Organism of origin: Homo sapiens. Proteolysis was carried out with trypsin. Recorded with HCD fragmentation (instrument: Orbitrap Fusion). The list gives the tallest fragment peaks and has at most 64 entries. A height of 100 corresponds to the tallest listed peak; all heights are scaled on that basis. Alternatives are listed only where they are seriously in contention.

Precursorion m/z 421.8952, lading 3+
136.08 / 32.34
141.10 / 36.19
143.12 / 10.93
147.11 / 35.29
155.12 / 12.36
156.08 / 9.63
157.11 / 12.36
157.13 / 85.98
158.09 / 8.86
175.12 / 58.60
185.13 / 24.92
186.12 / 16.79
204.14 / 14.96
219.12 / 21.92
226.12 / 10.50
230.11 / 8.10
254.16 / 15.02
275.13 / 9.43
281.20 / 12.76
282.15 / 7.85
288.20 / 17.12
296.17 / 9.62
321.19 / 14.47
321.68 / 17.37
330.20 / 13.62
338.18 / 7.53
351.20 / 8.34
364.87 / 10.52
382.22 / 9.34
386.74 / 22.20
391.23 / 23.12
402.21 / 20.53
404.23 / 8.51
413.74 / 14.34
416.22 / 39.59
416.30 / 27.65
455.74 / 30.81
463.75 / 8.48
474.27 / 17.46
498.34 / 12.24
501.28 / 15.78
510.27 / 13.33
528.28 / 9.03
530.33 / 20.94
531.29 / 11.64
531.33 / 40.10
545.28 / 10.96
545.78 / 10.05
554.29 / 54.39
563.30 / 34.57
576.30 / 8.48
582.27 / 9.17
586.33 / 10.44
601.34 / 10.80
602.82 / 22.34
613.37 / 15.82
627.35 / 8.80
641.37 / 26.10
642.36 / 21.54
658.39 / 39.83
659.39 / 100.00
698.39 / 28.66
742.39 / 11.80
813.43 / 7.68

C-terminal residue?
Arginine, written R.

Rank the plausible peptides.
RPQYRPQYR
Certainty: 99%

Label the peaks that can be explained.
136.08 immonium Y
157.11 y1-H2O
158.09 y1-NH3
175.12 y1
254.16 b2
282.15 y4^2
338.18 y2
351.20 b5^2
382.22 b3
416.22 precursor-NH3^3
463.75 b7^2
545.28 b4
545.78 y8-NH3^2
554.29 y8^2
563.30 y4